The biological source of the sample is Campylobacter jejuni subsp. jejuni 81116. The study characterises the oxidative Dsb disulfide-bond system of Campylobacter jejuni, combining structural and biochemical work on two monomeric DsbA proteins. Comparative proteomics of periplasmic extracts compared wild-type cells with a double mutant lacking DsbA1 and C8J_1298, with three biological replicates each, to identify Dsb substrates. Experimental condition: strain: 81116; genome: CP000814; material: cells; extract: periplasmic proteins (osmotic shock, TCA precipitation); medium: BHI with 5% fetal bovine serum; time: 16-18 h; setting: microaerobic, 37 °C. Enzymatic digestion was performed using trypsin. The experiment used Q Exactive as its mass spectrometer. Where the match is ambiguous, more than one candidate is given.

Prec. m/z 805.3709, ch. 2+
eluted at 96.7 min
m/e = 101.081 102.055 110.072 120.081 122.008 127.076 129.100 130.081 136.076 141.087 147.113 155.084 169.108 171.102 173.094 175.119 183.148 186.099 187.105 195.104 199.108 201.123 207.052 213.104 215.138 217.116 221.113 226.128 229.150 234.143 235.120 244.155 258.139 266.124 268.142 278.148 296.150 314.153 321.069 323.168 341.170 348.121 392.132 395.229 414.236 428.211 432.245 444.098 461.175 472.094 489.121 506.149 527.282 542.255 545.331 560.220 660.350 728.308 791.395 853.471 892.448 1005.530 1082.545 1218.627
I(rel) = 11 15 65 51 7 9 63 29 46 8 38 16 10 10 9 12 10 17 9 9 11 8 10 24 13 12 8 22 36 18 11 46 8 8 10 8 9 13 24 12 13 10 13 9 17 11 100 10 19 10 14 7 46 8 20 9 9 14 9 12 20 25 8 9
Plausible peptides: {"C(+45.99)GNANVLTMDIPTSK": "99%"}
PTMs: methylthio (MMTS) blocking on C1 | Chemical formula: C65H112N18O23S3 | Calculated monoisotopic mass: 1608.7310 Da | Share of listed intensity explained: 29% | Bond coverage: 11 of 14 | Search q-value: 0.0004 | Observed mass: 1608.727 Da | Residues the ladder does not order: C1-N3, P12-T13
Matched peaks:
122.008,a(1)
147.113,y(1)
217.116,y(2)-NH3
234.143,y(2)
321.069,b(3)
348.121,internal TMD
414.236,y(4)-H2O
432.245,y(4)
489.121,b(5)-NH3
506.149,b(5)
545.331,y(5)
660.350,y(6)
791.395,y(7)
892.448,y(8)
1005.530,y(9)
1218.627,y(11)